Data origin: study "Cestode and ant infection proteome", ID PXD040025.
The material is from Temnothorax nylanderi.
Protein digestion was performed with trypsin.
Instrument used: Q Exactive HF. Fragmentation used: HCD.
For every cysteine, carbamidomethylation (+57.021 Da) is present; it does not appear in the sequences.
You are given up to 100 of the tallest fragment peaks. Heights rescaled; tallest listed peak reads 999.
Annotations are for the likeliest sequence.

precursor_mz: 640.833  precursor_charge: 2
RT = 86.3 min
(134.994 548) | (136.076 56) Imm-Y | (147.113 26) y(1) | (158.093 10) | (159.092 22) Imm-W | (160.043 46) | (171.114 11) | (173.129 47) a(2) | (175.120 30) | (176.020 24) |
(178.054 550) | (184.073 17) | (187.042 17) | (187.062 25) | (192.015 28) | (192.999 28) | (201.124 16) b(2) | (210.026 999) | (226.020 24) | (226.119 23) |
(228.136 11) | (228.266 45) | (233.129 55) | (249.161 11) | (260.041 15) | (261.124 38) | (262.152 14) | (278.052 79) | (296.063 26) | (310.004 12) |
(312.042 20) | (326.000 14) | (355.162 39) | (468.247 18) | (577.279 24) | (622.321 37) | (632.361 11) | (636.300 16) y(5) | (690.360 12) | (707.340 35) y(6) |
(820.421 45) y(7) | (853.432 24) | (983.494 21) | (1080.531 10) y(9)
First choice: SLPYIATDWSK
Confidence: very likely, 90%
Lower-ranked matches: nothing close
Matched intensity: 9%
Bond coverage: 5 of 10
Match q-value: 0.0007
Precursor neutral mass: 1279.651 Da